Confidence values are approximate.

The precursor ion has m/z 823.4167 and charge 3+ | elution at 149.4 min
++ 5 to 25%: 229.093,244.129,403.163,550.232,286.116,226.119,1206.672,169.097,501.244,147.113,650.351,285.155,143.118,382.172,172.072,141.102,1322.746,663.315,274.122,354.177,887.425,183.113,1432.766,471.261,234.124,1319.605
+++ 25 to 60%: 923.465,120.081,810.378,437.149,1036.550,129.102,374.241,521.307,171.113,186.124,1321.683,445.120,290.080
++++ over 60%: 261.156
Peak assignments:
| m/z | ion |
|---|---|
| 147.11 | y1 |
| 261.16 | y2 |
| 374.24 | y3 |
| 521.31 | y4 |
| 650.35 | y5 |
| 810.38 | y6 |
| 923.47 | y7 |
| 1036.55 | y8 |
| 1321.68 | y11 |
| 171.11 | b2 |
| 285.16 | b3 |
| 1319.61 | b12 |
| 129.10 | y1-H2O |
| 244.13 | y2-NH3 |
| 382.17 | b4-NH3 |
| 143.12 | a2 |
| 172.07 | int. GN |
| 229.09 | int. NN |
| 274.12 | int. LC[Carbamidomethyl] |
| 286.12 | int. GNN |
| 290.08 | int. C[Carbamidomethyl]E |
| 403.16 | int. LC[Carbamidomethyl]E |
| 437.15 | int. C[Carbamidomethyl]EF |
| 471.26 | int. DGLK[Carbamidomethyl] |
| 550.23 | int. LC[Carbamidomethyl]EF |
| 120.08 | immonium F |
Candidates, best first:
* IGNNFMDGLK[Carbamidomethyl]DGIILC[Carbamidomethyl]EFINK	60%
* IGNNFM[Carbamidomethyl]DGLKDGIILC[Carbamidomethyl]EFINK	5%
Positional isomers that this scan does not fully resolve.
Precursor neutral mass: 2467.228 Da

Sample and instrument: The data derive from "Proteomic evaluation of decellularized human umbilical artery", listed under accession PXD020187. Species of origin: Homo sapiens. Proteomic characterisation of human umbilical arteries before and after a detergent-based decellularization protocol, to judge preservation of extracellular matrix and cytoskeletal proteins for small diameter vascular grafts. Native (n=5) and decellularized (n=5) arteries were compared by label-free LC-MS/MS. Sample details: material: umbilical artery; treatment: decellularized (CHAPS then SDS detergent). Protease used: trypsin. The measurements used LTQ as the mass spectrometer and HCD for fragmentation.